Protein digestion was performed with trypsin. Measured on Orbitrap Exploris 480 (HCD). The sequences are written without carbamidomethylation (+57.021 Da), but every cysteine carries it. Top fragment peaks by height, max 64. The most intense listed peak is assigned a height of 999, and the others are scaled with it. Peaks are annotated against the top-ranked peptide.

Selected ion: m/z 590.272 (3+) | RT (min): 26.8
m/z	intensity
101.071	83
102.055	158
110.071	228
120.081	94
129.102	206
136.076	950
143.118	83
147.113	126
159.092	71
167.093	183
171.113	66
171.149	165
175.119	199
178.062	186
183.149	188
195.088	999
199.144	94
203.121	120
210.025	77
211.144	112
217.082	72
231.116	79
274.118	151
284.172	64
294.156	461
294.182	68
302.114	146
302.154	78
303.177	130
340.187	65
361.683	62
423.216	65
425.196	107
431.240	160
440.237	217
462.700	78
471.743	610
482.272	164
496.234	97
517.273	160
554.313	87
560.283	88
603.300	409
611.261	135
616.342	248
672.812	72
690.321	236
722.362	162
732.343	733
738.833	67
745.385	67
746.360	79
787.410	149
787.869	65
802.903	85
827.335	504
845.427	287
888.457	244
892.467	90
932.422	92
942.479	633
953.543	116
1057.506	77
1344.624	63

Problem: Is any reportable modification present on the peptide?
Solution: No modification to report.

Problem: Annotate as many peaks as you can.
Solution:
| m/z | ion |
|---|---|
| 175.119 | y1 |
| 303.177 | y2 |
| 440.237 | y3 |
| 603.300 | y4 |
| 302.154 | y4(2+) |
| 732.343 | y5 |
| 845.427 | y6 |
| 423.216 | y6(2+) |
| 942.479 | y7 |
| 471.743 | y7(2+) |
| 1057.506 | y8 |
| 1344.624 | y11 |
| 672.812 | y11(2+) |
| 787.869 | y13(2+) |
| 195.088 | b2 |
| 294.156 | b3 |
| 425.196 | b4 |
| 496.234 | b5 |
| 611.261 | b6 |
| 827.335 | b8 |
| 462.700 | b9(2+) |
| 167.093 | a2 |
| 183.149 | PL-CO internal |
| 203.121 | VM-CO internal |
| 211.144 | PL internal |
| 217.082 | DT internal |
| 231.116 | VM internal |
| 340.187 | PLE internal |
| 101.071 | immonium Q |
| 102.055 | immonium E |
| 110.071 | immonium H |
| 136.076 | immonium Y |

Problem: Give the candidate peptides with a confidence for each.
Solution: GHVMADTDPLEYHQR (99%)

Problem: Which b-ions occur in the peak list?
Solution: b2, b3, b4, b5, b6, b8 and b9.

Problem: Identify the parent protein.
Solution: Multifunctional 2-oxoglutarate metabolism enzyme (kgd, A0AA37FC62, Streptomyces albidoflavus), residues 425 to 439.

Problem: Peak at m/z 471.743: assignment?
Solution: The peak at m/z 471.743 is y7(2+): the last 7 residues (PLEYHQR), charge 2+.

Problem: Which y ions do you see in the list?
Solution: y1, y2, y3, y4, y5, y6, y7, y8, y11 and y13.